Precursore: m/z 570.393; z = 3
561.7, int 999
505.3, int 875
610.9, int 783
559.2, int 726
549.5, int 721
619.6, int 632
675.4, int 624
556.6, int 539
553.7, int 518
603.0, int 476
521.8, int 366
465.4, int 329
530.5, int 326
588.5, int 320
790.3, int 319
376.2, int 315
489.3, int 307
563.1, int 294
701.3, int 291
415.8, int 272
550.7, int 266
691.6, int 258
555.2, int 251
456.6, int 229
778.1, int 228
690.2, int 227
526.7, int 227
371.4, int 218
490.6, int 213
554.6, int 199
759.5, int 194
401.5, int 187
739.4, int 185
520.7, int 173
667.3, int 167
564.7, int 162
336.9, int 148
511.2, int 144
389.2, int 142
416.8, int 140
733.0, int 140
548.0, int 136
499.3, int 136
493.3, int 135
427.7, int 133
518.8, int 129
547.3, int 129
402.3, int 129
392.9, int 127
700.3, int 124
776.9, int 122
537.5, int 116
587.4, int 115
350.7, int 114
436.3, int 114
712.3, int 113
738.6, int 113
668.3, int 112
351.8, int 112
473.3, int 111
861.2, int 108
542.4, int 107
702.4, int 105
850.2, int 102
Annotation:
y_1 +K(tmt)	376.2
y_2 +L	489.3
y_3 +V	588.5
b_1 +(tmt)-K(tmt)	587.4
b_7++	610.9
y_7++ or b_5++	505.3
b_6++ or y_8++	561.7
ID: (tmt)-K(tmt)LPPNIVLK(tmt) (prob. 0.99)
PTMs: a TMT 6/10/11-plex tag on the N-terminus, a TMT 6/10/11-plex tag on K1 and a TMT 6/10/11-plex tag on K9
Chemical formula: C73[13C]12H148N15[15N]3O17
Theoretical neutral mass: 1708.1583 Da
Matched intensity: 22%
Bonds covered: 4 of 8
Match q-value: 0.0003
Precursor neutral mass: 1708.157 Da
Order taken from the database: L2-I6

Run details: Biological source: Homo sapiens. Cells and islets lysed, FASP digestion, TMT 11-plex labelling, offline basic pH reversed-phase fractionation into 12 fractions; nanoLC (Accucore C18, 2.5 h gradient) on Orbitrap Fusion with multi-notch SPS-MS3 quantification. The digest was prepared with trypsin. Fragmentation: CID; instrument: Orbitrap Fusion. Fragments were measured at unit resolution, so match them within 0.5 m/z.